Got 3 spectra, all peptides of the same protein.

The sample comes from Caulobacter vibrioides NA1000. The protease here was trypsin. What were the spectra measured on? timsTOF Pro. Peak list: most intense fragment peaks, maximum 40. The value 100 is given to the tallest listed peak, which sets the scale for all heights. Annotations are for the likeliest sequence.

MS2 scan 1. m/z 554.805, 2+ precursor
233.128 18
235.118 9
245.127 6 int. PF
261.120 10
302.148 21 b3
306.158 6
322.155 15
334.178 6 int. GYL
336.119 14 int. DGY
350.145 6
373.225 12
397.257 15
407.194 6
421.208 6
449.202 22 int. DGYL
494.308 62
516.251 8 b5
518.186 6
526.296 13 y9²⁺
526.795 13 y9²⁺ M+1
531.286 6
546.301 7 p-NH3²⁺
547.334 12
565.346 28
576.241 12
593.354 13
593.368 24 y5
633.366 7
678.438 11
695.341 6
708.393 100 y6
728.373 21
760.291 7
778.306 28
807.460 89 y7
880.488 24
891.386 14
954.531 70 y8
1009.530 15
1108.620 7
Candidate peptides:
1) GPFVDGYLLK, probability 99%

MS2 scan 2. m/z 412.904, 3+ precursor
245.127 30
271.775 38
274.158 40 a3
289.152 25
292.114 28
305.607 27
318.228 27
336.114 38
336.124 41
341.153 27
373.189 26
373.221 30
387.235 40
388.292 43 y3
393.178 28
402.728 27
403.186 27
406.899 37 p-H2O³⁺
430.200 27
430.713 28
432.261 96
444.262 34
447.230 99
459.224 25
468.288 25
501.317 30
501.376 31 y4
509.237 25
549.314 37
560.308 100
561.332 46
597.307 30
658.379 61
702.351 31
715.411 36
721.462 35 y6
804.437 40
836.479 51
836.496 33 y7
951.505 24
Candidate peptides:
1) GPFVDGYLLKK, probability 99%
Probably mixed in: VGKFPFLANSR [z=3] - 432.261 (b4), 447.230 (y4), 804.437 (y7), 951.505 (y8)

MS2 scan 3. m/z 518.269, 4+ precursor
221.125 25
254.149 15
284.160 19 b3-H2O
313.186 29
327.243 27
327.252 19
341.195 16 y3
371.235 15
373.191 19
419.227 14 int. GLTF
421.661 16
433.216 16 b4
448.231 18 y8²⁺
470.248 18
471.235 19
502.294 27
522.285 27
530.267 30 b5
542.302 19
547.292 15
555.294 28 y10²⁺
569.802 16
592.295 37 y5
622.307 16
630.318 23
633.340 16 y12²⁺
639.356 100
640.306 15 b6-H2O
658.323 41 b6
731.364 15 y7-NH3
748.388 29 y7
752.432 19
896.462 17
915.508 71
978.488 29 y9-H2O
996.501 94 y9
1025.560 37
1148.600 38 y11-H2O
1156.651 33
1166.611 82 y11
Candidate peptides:
1) STIMPQFVGLTFGVHNGHK, probability 99%

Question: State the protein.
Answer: Small ribosomal subunit protein uS19 (rpsS, B8H4D8).

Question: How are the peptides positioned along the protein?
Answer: GPFVDGYLLK (8-17), GPFVDGYLLKK (8-18), STIMPQFVGLTFGVHNGHK (38-56).

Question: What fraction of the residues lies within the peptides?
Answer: They cover 30 of 92 residues (33%).